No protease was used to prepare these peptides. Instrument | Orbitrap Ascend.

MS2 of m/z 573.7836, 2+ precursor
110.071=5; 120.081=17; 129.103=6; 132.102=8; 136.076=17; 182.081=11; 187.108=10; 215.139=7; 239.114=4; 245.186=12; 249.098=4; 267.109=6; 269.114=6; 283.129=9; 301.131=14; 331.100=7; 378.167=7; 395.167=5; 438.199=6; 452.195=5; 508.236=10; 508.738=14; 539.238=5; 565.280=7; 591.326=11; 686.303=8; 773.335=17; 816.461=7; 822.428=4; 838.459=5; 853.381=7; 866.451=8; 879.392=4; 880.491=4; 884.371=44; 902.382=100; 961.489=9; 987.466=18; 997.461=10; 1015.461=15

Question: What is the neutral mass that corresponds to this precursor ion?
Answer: Applying (m/z − 1.00728) × 2 yields 1145.553 Da.

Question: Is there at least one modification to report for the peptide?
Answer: No, there is none to report.

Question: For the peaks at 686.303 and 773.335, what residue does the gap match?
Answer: With a residue mass of 87.032, serine (S) matches the gap of 87.032.

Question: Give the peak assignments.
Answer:
- 132.102: y1
- 245.186: y2
- 301.131: b2
- 539.238: b4
- 686.303: b5
- 773.335: b6
- 902.382: b7
- 1015.461: b8
- 508.236: b8++
- 378.167: b6-H2O++
- 884.371: b7-H2O
- 997.461: b8-H2O
- 987.466: a8
- 239.114: internal-HT
- 110.071: Imm-H
- 120.081: Imm-F
- 136.076: Imm-Y

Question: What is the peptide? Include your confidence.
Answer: YHTHFSELL
Posterior probability: 0.99
Next best: nothing close

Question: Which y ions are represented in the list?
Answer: y1 and y2.

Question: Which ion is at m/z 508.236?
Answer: The peak at m/z 508.236 is b8++: the first 8 residues (YHTHFSEL), charge 2+.